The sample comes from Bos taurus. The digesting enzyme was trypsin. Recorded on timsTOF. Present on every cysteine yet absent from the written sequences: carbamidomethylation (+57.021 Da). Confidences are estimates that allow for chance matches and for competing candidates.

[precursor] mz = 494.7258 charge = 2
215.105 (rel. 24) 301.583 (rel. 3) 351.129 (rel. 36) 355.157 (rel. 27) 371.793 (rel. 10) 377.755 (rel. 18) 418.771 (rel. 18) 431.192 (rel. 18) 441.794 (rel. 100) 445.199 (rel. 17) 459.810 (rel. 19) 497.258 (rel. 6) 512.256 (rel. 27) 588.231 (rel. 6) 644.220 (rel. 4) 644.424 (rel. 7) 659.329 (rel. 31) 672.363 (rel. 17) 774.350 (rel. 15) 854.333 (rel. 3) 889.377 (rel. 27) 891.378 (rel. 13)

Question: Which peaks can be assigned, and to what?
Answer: {"215.105": "b2", "445.199": "y7^2", "512.256": "y4", "659.329": "y5", "774.350": "y6", "889.377": "y7"}

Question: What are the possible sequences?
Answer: VDDFHEAR
Probability correct: 0.99

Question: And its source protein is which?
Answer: UTP3 small subunit processome component (UTP3, F1MSF6), residues 50 to 57.